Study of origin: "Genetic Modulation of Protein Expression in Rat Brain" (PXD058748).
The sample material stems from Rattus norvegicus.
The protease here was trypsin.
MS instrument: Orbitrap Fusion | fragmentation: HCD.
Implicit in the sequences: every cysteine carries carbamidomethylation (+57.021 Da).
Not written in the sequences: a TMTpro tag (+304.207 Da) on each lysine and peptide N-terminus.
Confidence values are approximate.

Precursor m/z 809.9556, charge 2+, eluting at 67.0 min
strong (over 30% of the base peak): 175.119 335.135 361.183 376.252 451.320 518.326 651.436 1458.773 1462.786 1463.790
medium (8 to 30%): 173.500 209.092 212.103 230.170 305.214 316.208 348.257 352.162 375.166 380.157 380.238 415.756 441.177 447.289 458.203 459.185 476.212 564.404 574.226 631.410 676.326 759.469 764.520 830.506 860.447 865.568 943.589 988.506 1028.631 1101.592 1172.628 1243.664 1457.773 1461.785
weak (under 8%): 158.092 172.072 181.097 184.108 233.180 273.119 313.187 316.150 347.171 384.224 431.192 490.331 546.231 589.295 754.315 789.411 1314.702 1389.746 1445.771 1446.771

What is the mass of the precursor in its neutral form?
1617.897 Da, the result of (m/z minus 1.00728) times 2.

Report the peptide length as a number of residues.
The peptide is 13 residues long.

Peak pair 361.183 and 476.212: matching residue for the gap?
A residue mass of 115.027, that of aspartate (D), matches the observed gap of 115.029.

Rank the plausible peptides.
AAAIQAISLDADR [0.99]

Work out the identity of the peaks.
175.119 = y1, 361.183 = y3, 476.212 = y4, 589.295 = y5, 676.326 = y6, 789.411 = y7, 860.447 = y8, 988.506 = y9, 1101.592 = y10, 1172.628 = y11, 1243.664 = y12, 376.252 = b1, 447.289 = b2, 518.326 = b3, 631.410 = b4, 759.469 = b5, 830.506 = b6, 943.589 = b7, 158.092 = y1-NH3, 273.119 = y2-NH3, 458.203 = y4-H2O, 459.185 = y4-NH3, 348.257 = a1, 490.331 = a3, 313.187 = internal AIQ, 316.150 = internal SLD, 384.224 = internal AAIQ, 305.214 = whole tag

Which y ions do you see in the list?
y1, y3, y4, y5, y6, y7, y8, y9, y10, y11 and y12.

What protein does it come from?
Semaphorin-7A (Sema7a, A6J4Y5), residues 460 to 472.

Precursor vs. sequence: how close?
-2.7 ppm, based on a calculated m/z of 809.9578.